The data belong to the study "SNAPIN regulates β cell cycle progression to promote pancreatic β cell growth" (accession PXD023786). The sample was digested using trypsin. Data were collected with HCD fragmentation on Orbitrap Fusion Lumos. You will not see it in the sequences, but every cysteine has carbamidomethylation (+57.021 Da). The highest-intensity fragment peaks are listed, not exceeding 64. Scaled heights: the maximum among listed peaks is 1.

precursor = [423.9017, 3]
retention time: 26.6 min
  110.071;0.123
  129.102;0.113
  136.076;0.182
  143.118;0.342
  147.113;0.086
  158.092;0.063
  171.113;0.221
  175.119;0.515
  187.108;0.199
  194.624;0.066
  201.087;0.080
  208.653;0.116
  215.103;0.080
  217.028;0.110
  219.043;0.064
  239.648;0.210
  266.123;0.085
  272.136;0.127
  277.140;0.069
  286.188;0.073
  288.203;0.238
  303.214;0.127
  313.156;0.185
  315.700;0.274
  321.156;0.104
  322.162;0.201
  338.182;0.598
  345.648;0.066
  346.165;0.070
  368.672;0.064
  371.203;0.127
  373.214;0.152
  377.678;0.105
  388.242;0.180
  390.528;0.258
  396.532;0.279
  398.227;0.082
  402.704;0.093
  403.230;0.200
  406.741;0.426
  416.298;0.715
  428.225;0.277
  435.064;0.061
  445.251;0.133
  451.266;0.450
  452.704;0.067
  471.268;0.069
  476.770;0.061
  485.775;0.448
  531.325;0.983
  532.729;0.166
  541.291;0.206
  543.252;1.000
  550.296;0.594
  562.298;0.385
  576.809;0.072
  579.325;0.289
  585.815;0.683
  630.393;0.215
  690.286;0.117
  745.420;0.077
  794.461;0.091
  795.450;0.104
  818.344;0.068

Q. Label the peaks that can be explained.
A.
- a(2), 143.12
- y(1)-NH3, 158.09
- b(2), 171.11
- y(1), 175.12
- y(3)^2, 194.62
- y(3), 388.24
- y(7)-NH3^2, 398.23
- y(7)^2, 406.74
- int. VDGR, 428.23
- y(9)-H2O^2, 476.77
- y(9)^2, 485.78
- y(10)-H2O^2, 541.29
- y(10)^2, 550.30
- y(11)-H2O^2, 576.81
- y(11)^2, 585.82
- y(7)-H2O, 794.46
- y(7)-NH3, 795.45

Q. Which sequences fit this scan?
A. VAEGTPLVDGRR (confidence 99%)

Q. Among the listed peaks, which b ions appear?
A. b2.